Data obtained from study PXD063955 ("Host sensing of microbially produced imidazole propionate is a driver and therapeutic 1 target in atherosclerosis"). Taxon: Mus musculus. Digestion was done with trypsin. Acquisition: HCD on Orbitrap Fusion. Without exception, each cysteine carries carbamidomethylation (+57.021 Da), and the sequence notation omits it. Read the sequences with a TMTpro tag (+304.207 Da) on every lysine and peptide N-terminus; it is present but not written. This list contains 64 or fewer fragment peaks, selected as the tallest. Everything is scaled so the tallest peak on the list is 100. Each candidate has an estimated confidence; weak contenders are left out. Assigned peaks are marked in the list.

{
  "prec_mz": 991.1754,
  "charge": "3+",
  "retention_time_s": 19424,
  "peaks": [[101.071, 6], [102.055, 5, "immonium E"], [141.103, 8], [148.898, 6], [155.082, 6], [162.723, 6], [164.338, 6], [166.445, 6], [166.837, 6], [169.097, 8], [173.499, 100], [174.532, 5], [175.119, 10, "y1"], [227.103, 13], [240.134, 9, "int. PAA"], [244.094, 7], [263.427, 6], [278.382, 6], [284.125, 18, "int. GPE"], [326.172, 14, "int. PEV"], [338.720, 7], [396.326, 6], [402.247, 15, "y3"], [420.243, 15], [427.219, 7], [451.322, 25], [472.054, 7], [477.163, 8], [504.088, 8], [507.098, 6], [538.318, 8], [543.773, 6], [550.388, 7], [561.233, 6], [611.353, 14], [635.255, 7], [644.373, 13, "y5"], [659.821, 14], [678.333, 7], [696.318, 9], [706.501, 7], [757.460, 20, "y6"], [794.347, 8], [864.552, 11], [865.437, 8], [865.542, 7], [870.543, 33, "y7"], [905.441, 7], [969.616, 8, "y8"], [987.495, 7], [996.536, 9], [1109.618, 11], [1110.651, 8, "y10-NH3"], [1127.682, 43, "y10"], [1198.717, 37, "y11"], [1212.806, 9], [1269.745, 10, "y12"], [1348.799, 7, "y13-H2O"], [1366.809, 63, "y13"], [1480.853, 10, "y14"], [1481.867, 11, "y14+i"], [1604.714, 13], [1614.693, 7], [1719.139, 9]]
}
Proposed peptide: CVGPEVENACANPAAGTVILLENLR - 0.90
Modifications: only the fixed ones
Chemical formula: C120[13C]7H212N34[15N]2O41S2
Share of listed intensity explained: 41%
Cleavage: one end was not made by the enzyme
Order not shown by the fragments: C1-A11, G16-T17, L21-E22, N23-L24